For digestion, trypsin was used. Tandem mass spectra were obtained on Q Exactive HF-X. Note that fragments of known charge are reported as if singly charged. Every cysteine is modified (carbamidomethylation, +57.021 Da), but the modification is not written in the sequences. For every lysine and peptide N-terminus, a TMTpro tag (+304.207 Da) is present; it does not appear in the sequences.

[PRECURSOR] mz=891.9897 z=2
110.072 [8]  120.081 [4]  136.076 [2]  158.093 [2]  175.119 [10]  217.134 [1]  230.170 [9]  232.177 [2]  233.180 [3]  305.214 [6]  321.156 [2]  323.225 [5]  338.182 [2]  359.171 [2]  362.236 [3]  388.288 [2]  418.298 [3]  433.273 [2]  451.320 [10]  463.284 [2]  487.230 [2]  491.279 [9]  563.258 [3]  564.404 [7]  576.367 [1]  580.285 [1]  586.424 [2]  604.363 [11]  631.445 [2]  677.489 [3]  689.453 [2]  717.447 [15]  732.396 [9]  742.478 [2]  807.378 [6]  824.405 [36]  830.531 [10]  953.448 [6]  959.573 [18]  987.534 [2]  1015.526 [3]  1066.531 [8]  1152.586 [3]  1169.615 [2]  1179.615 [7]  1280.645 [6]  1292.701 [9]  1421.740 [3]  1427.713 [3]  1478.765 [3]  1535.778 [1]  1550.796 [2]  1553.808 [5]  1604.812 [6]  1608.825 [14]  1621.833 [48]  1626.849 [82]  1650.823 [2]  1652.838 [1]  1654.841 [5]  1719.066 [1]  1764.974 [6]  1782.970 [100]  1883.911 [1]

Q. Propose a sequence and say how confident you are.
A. GELLLEPFNQYR
Certainty: 0.99

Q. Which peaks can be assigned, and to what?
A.
y1 175.119
y2 338.182
y4 580.285
y6 824.405
y7 953.448
y8 1066.531
y9 1179.615
y10 1292.701
y11 1421.740
b1 362.236
b2 491.279
b3 604.363
b4 717.447
b5 830.531
b6 959.573
y1-NH3 158.093
y2-NH3 321.156
y4-NH3 563.258
y6-NH3 807.378
a2 463.284
a3 576.367
a4 689.453
precursor 1782.970
int. PFN 359.171
int. PFNQ 487.230
immonium F 120.081
immonium Y 136.076
tag ion 305.214

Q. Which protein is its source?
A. Myosin-10-like isoform X1 (LOC103062396, A0A9F5IRA6), residues 308 to 319.

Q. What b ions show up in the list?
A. b1, b2, b3, b4, b5 and b6.

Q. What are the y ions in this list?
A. y1, y2, y4, y6, y7, y8, y9, y10 and y11.

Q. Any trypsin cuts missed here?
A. Missed cleavages: none.